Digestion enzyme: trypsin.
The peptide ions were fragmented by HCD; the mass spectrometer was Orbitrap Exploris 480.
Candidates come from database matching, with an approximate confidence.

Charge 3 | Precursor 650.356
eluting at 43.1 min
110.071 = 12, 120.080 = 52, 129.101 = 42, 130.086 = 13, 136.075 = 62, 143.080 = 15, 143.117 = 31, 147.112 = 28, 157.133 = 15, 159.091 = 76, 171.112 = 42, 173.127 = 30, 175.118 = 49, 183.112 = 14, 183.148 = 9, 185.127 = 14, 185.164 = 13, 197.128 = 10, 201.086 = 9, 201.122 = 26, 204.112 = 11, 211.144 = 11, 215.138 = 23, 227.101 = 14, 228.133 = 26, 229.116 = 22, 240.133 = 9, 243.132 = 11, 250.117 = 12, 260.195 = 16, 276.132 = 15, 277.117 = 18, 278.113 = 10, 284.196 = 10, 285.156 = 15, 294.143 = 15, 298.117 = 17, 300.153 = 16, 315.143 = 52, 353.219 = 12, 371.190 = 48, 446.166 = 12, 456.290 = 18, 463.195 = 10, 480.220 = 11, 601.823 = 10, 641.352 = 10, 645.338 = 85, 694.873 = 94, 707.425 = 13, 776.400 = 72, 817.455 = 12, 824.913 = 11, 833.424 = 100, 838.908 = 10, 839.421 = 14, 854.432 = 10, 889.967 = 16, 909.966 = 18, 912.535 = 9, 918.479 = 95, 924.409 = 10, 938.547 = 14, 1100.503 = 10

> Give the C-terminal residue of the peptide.
Arginine (R)

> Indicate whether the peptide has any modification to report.
Yes, as follows: carbamidomethylation on C8.

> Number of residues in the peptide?
The peptide has 17 residues.

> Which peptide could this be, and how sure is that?
1. IGLNYVSC(cam)SPFRVPIAR (prob. 99%)

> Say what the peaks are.
175.118 → y1
456.290 → y4
601.823 → y10^2+
645.338 → y11^2+
694.873 → y12^2+
776.400 → y13^2+
833.424 → y14^2+
889.967 → y15^2+
918.479 → y16^2+
171.112 → b2
284.196 → b3
938.547 → y8-NH3
824.913 → y14-NH3^2+
909.966 → y16-NH3^2+
143.117 → a2
157.133 → internal IA-CO
183.148 → internal PI-CO
185.127 → internal IA
197.128 → internal VP
211.144 → internal PI
228.133 → internal LN
250.117 → internal NY-CO
278.113 → internal NY
285.156 → internal GLN
120.080 → imm(F)
136.075 → imm(Y)

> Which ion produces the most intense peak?
m/z 833.424 represents y14^2+, namely the last 14 residues (NYVSCSPFRVPIAR), charge 2+.

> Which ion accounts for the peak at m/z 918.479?
The ion observed at m/z 918.479 is y16^2+. It represents the last 16 residues (GLNYVSCSPFRVPIAR), charge 2+.